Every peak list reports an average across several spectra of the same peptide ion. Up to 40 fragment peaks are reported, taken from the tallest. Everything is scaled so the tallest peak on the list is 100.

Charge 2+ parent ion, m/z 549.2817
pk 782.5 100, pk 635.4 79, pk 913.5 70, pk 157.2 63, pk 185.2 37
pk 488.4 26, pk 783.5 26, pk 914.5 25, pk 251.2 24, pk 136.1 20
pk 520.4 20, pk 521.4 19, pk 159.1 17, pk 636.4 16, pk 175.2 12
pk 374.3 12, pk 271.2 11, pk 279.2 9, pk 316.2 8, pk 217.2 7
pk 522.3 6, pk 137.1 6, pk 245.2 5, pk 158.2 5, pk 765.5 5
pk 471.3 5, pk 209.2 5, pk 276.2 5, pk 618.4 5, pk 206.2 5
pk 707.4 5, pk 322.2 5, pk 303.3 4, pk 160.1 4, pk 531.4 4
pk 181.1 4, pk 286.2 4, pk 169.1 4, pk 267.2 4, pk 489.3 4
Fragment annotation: 157.2: a2, 175.2: y1, 185.2: b2, 286.2: y2-17, 303.3: y2, 316.2: b3, 374.3: y3, 471.3: y4-17, 488.4: y4, 489.3: y4+i, 618.4: y5-17, 635.4: y5, 636.4: y5+i, 707.4: b6-17, 765.5: y6-17, 782.5: y6, 783.5: y6+i, 913.5: y7, 914.5: y7+i
Ranking:
- ALMFFNAQR (confident, 99%)
Calculated monoisotopic mass: 1096.5488 Da | Cleavages seen: 7 of 8

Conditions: Origin (species): Zea mays. Note that fragmentation was by HCD. MS2 resolution: low (0.5 m/z tolerance).